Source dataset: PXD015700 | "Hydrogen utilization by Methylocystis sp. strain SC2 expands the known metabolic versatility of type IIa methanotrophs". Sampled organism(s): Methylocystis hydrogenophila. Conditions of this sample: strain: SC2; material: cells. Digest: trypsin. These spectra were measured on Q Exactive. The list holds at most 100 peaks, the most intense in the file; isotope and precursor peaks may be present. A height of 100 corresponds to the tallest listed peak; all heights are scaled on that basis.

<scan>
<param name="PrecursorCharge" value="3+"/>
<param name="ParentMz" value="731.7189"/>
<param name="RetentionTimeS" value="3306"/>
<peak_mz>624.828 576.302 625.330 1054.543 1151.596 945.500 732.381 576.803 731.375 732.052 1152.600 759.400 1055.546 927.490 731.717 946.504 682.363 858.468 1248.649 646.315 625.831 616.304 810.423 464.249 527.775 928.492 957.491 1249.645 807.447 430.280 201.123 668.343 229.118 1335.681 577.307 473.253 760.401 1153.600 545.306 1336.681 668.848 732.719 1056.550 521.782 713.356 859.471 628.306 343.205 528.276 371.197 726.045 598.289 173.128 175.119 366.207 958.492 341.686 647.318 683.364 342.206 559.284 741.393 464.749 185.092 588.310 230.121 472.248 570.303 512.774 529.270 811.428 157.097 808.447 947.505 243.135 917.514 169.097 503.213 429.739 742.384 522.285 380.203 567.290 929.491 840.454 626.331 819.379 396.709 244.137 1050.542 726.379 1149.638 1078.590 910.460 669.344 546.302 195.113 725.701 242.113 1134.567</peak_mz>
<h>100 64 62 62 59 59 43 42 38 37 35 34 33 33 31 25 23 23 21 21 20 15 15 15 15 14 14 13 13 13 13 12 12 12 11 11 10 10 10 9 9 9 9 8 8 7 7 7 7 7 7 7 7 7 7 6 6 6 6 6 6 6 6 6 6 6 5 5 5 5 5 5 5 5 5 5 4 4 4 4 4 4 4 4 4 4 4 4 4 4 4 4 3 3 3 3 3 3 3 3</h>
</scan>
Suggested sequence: KGSTGQSIVSPPPFQHDLAAR
Estimated confidence: confident, 99%
Other possibilities: -
Calculated mass: 2192.1338 Da; Backbone bonds with an ion: 13 of 20; Neutral mass: 2192.135 Da; Stretches of unproven order: K1-Q6, L18-A20
Assigned peaks: 157.097 internal SP-CO | 169.097 b2-NH3 | 173.128 internal SI-CO | 175.119 y1 | 185.092 internal SP | 195.113 internal PP | 201.123 internal SI | 229.118 internal DL | 341.686 y6^2+ | 371.197 b8-H2O^2+ | 380.203 b8^2+ | 396.709 y7-H2O^2+ | 429.739 b9^2+ | 430.280 y4 | 464.249 b10-H2O^2+ | 464.749 b10-H2O^2+ isotope | 473.253 b10^2+ | 512.774 b11-H2O^2+ | 521.782 b11^2+ | 522.285 b11^2+ isotope | 527.775 y9^2+ | 528.276 y9^2+ isotope | 545.306 y5 | 559.284 b6 | 567.290 internal PPPFQ | 570.303 b12^2+ | 576.302 y10^2+ | 576.803 y10^2+ isotope | 577.307 y10^2+ 2nd isotope | 624.828 y11^2+ | 625.330 y11^2+ isotope | 625.831 y11^2+ 2nd isotope | 626.331 y11^2+ 3rd isotope | 628.306 b7-H2O | 646.315 b7 | 647.318 b7 isotope | 668.343 y12^2+ | 668.848 y12^2+ isotope | 669.344 y12^2+ 2nd isotope | 682.363 y6 | 683.364 y6 isotope | 726.045 parent-NH3^3+ | 726.379 parent-NH3^3+ isotope | 731.717 parent^3+ | 732.052 parent^3+ isotope | 732.381 parent^3+ 2nd isotope | 732.719 parent^3+ 3rd isotope | 741.393 b8-H2O | 759.400 b8 | 760.401 b8 isotope | 810.423 y7 | 811.428 y7 isotope | 840.454 b9-H2O | 858.468 b9 | 859.471 b9 isotope | 927.490 b10-H2O | 928.492 b10-H2O isotope | 929.491 b10-H2O 2nd isotope | 945.500 b10 | 946.504 b10 isotope | 947.505 b10 2nd isotope | 957.491 y8 | 958.492 y8 isotope | 1054.543 y9 | 1055.546 y9 isotope | 1056.550 y9 2nd isotope | 1134.567 y10-NH3 | 1151.596 y10 | 1152.600 y10 isotope | 1153.600 y10 2nd isotope | 1248.649 y11 | 1249.645 y11 isotope | 1335.681 y12 | 1336.681 y12 isotope